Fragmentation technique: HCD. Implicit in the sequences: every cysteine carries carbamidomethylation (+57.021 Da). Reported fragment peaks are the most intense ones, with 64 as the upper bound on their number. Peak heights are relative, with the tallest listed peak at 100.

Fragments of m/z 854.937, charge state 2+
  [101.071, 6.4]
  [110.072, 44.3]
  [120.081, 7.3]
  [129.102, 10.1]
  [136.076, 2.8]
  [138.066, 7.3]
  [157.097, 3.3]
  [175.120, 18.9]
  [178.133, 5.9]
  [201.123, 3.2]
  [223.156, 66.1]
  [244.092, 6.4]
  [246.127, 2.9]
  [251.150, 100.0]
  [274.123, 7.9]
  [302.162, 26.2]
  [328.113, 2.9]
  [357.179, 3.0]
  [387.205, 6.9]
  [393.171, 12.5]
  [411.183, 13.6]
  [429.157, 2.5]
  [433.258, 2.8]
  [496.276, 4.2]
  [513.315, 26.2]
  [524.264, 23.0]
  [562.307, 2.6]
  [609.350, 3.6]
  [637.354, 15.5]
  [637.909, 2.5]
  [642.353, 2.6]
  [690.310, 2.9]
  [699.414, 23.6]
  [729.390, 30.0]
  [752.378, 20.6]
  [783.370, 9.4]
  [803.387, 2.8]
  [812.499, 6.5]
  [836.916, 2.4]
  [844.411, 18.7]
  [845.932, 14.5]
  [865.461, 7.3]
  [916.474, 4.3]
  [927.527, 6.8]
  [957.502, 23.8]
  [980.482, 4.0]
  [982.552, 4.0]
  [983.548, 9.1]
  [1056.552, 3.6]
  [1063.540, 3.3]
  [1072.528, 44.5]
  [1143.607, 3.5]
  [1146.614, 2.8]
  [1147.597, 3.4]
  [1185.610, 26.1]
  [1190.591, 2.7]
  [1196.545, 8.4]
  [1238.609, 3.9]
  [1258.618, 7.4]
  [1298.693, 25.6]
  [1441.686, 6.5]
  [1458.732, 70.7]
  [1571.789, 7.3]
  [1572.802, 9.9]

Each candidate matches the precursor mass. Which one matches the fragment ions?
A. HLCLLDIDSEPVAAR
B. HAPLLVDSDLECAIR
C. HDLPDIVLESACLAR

It is A, HLCLLDIDSEPVAAR. b and y ions that find a matching peak: 19 for A, 3 for B and 3 for C.

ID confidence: 99%
Matched peaks: y1 at 175.12, y5 at 513.32, y6 at 642.35, y7 at 729.39, y8 at 844.41, y9 at 957.50, y10 at 1072.53, y11 at 1185.61, y12 at 1298.69, y13 at 1458.73, y14 at 1571.79, b2 at 251.15, b3 at 411.18, b4 at 524.26, b5 at 637.35, b6 at 752.38, b7 at 865.46, b8 at 980.48, b10 at 1196.55, y13-NH3 at 1441.69, b3-H2O at 393.17, a2 at 223.16, a5 at 609.35, precursor-H2O(2+) at 845.93, int LC-CO at 246.13, int LC at 274.12, int LCL at 387.21, imm. H at 110.07, y14+i at 1572.80